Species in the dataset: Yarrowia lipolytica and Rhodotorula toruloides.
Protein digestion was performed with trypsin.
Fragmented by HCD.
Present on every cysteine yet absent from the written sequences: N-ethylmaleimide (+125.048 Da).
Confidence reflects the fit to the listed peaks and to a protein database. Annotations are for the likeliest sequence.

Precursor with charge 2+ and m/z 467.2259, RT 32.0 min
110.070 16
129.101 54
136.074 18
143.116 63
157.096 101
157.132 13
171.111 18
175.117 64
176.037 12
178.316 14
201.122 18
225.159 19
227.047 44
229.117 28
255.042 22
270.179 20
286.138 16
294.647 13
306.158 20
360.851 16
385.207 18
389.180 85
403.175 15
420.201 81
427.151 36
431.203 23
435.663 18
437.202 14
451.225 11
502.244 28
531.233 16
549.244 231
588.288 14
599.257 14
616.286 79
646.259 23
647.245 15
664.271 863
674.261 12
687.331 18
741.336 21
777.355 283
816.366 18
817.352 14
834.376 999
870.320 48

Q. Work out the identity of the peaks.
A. 175.117 (y1) | 306.158 (y2) | 420.201 (y3) | 549.244 (y4) | 664.271 (y5) | 777.355 (y6) | 389.180 (y6^2+) | 834.376 (y7) | 157.096 (b2) | 270.179 (b3) | 385.207 (b4) | 403.175 (y3-NH3) | 531.233 (y4-H2O) | 646.259 (y5-H2O) | 647.245 (y5-NH3) | 816.366 (y7-H2O) | 817.352 (y7-NH3) | 129.101 (a2) | 143.116 (internal GI-CO) | 171.111 (internal GI) | 201.122 (internal ID-CO) | 229.117 (internal ID) | 286.138 (internal GID)

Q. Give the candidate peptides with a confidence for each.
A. VGIDENMR
Estimated confidence: 0.99